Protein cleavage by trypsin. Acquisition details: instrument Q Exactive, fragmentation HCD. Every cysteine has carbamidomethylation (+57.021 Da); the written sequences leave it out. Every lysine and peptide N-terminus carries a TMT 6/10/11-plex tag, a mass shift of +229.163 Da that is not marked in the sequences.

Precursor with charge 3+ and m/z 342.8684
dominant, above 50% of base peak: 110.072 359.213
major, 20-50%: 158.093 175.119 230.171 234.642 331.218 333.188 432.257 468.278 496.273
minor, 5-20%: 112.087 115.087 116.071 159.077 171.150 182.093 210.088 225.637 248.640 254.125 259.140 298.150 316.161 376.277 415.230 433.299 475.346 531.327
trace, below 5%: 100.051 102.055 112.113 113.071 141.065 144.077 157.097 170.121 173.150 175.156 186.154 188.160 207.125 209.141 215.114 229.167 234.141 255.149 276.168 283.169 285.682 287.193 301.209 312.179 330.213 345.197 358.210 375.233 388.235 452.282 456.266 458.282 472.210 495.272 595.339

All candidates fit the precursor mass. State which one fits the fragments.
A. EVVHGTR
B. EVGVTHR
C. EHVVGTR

Answer: C
Counting the matched b and y ions gives 5 for A, 4 for B and 9 for C.

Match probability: 99%
Identified fragments: 110.07 immonium H, 359.21 b1+, 230.17 tag ion, 496.27 b2+, 432.26 y4+, 331.22 a1+, 175.12 y1+, 333.19 y3+, 468.28 a2+, 158.09 y1-NH3+, 316.16 y3-NH3+, 248.64 b2++, 531.33 y5+, 259.14 y2-NH3+, 112.09 immonium R-NH3, 159.08 internal GT, 415.23 y4-NH3+, 276.17 y2+, 595.34 b3+, 102.06 immonium E, 157.10 internal VG, 141.07 internal GT-H2O